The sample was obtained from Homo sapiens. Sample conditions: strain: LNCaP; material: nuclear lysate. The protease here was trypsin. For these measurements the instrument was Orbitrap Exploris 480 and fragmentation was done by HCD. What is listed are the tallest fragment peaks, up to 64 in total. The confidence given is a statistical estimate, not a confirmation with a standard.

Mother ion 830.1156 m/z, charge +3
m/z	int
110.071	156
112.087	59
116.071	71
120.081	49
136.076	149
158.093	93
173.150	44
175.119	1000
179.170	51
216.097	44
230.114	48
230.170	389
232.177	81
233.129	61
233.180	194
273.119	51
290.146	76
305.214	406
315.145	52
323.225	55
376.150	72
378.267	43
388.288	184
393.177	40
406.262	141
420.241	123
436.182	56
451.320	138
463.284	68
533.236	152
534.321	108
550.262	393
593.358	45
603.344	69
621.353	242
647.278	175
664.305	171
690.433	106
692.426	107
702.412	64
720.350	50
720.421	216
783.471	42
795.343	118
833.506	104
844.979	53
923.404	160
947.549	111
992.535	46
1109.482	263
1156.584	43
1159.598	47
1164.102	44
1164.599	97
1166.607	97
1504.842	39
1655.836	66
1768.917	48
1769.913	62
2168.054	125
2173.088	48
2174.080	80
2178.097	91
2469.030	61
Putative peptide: (tmtpro)-TGASVLNK(tmtpro)WQMNPYDR
Probability: 99%
Calculated monoisotopic mass: 2487.3190 Da | Source protein: ATP-dependent RNA helicase DDX1 (DDX1, Q92499) | Location: 83-98 | Protein's organism: Homo sapiens | Measured neutral mass: 2487.325 Da | Residues the ladder does not order: P13-Y14
Assignments: y1 = 175.119 | intact tag = 305.214 | y4 = 550.262 | y8 = 1109.482 | b4 = 621.353 | b5 = 720.421 | y5-NH3 = 647.278 | y5 = 664.305 | y7 = 923.404 | y4-NH3 = 533.236 | immonium Y = 136.076 | b1 = 406.262 | y6 = 795.343 | b7 = 947.549 | b3 = 534.321 | a5 = 692.426 | b8^2 = 690.433 | b6 = 833.506 | y1-NH3 = 158.093 | y2 = 290.146 | internal PYD = 376.150 | b4-H2O = 603.344 | b2 = 463.284 | y10 = 1655.836 | b5-H2O = 702.412 | y11 iso1 = 1769.913 | immonium R-NH3 = 112.087 | y3-NH3 = 436.182 | internal WQ = 315.145 | y2-NH3 = 273.119 | y11 = 1768.917 | a4 = 593.358 | internal GAS = 216.097 | a1 = 378.267 | b9^2 = 783.471